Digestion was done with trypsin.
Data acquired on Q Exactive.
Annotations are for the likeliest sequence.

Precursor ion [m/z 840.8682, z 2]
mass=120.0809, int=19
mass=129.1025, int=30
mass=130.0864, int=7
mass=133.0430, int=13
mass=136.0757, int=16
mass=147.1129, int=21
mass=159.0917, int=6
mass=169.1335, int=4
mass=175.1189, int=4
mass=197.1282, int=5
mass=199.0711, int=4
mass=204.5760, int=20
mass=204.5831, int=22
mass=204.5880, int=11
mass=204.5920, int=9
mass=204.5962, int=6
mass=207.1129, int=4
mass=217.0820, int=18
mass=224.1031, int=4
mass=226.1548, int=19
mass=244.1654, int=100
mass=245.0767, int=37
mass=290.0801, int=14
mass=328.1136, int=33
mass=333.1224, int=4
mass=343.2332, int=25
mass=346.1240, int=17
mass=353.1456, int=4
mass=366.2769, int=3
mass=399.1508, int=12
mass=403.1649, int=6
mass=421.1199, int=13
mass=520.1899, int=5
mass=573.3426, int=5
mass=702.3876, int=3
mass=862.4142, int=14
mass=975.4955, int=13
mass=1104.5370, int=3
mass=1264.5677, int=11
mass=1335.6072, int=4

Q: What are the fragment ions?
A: y1 +K 147.1129, y2 +P 244.1654, y3 +V 343.2332, y5 +MV 573.3426, y6 +E 702.3876, y7 +C(cam) 862.4142, y8 +I 975.4955, y9 +E 1104.5370, y10 +C(cam) 1264.5677, y11 +A 1335.6072, b2 +DE 245.0767, b3 +T 346.1240, y1-H2O 129.1025, y1-NH3 130.0864, y2-H2O 226.1548, b3-H2O 328.1136, b4-H2O 399.1508, a2 217.0820, internal-VP-CO 169.1335, internal-VP 197.1282, internal-C(cam)E 290.0801, internal-TAC(cam) 333.1224, internal-C(cam)EI 403.1649, internal-C(cam)EM 421.1199, internal-C(cam)EMV 520.1899, Imm-C(cam) 133.0430

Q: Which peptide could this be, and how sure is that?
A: DETAC(cam)EIC(cam)EMVVPK [near certain, 99%]

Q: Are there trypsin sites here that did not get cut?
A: Missed sites: 0.

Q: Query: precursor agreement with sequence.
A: A theoretical m/z of 840.8675 puts the error at +0.8 ppm.

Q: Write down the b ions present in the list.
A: b2 and b3.

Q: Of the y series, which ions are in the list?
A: y1, y2, y3, y5, y6, y7, y8, y9, y10 and y11.